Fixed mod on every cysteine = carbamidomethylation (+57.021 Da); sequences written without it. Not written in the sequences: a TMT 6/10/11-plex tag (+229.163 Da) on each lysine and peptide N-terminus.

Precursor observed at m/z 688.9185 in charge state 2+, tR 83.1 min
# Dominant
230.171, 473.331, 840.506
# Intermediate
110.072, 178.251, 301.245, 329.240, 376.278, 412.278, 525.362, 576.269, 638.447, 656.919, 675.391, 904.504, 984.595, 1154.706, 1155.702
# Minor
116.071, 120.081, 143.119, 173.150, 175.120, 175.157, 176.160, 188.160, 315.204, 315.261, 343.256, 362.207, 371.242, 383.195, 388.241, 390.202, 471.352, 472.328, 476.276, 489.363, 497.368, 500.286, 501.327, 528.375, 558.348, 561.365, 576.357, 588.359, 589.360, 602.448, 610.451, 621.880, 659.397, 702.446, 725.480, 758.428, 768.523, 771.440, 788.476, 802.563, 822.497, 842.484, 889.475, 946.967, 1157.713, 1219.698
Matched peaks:
230.171 → intact tag
301.245 → a1
329.240 → b1
376.278 → y1
412.278 → b2-CH4SO
473.331 → y2
476.276 → b2
525.362 → b3-CH4SO
561.365 → a3
588.359 → y3
589.360 → b3
638.447 → b4-CH4SO
656.919 → precursor-CH4SO^2
675.391 → y4
702.446 → b4
725.480 → b5-CH4SO
788.476 → y5
840.506 → b6-CH4SO
904.504 → b6
984.595 → y7-CH4SO
Likeliest peptide: VM[Oxidation]LISDPK, 99%
Modified residues: oxidation on M2
Calculated mass: 1375.8151 Da
Error: +5.4 ppm
Cleavages seen: 7 of 7
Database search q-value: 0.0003
Measured neutral mass: 1375.822 Da

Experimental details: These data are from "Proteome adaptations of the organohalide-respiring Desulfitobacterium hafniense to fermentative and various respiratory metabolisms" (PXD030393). Sample: Desulfitobacterium hafniense DCB-2. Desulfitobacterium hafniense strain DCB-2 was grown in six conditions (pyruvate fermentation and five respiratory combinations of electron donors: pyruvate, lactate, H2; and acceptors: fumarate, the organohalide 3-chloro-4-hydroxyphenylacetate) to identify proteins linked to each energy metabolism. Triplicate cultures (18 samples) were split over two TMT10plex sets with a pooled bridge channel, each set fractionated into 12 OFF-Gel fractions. Conditions of this sample: strain: DCB-2; material: cells; extract: OFF-Gel peptide fraction; fraction: 05. Proteins were digested with trypsin. Peptides were fragmented with HCD and the spectra were recorded on Orbitrap Fusion Lumos.